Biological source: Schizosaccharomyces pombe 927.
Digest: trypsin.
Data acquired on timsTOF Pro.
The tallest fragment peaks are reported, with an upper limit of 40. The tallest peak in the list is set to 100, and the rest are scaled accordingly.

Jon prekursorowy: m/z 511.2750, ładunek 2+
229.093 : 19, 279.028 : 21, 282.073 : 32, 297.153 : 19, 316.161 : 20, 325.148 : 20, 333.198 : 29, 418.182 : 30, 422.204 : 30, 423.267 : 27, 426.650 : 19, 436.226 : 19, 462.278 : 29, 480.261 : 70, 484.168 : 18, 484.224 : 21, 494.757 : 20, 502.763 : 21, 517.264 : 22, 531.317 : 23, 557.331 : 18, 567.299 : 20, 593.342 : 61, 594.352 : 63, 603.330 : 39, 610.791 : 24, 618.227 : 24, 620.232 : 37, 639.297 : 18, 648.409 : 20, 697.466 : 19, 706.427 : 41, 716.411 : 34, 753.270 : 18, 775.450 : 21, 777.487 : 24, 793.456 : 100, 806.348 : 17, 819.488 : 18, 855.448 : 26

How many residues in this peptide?
8 residues.

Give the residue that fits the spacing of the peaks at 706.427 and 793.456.
The gap amounts to 87.029; the matching residue is serine (S) at residue mass 87.032.

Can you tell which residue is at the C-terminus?
Lysine [K].

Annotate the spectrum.
229.093	b2
316.161	y2-NH3
480.261	y3
502.763	p-NH3^2+
593.342	y4
706.427	y5
775.450	y6-H2O
793.456	y6

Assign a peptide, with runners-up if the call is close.
1) NNSLLFWK - 99%